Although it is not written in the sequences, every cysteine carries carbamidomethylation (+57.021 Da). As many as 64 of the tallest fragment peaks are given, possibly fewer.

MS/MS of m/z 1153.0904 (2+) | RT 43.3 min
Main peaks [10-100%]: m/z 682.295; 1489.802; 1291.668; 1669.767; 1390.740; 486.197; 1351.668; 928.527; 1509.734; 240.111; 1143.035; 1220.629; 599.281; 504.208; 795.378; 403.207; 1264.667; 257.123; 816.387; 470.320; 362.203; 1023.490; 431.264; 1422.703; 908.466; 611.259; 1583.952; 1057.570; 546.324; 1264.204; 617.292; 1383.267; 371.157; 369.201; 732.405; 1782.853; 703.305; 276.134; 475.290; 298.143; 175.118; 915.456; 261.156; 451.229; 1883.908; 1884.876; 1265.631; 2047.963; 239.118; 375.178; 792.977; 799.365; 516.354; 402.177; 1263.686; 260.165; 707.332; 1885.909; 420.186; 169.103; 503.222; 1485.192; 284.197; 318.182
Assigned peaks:
| m/z | ion |
|---|---|
| 362.203 | y4+ |
| 475.290 | y5+ +I |
| 546.324 | y6+ +A |
| 732.405 | y7+ +W |
| 928.527 | y9+ +PV |
| 1057.570 | y10+ +E |
| 1220.629 | y11+ +Y |
| 1291.668 | y12+ +A |
| 1390.740 | y13+ +V |
| 1489.802 | y14+ +V |
| 816.387 | b7+ |
| 915.456 | b8+ +V |
| 298.143 | b3-H2O+ |
| 799.365 | b7-NH3+ |
| 402.177 | WTN internal |
Proposed sequence: ISDWTNVVVAYEPVWAIGTGK (probable)
Modifications: none
Formula: C108H161N25O31
Theoretical neutral mass: 2304.1790 Da
Precursor mass error: -5.5 ppm
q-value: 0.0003
Precursor neutral mass: 2304.166 Da
Order not shown by the fragments: I1-V7, P13-V14, G18-K21

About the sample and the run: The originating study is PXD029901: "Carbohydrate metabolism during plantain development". Origin (species): Musa AAB Group. The sample: material: fruit pulp; extract: phenol extraction, ammonium acetate precipitation, tryptic digest. The protease used was trypsin. Spectra were acquired on Q Exactive.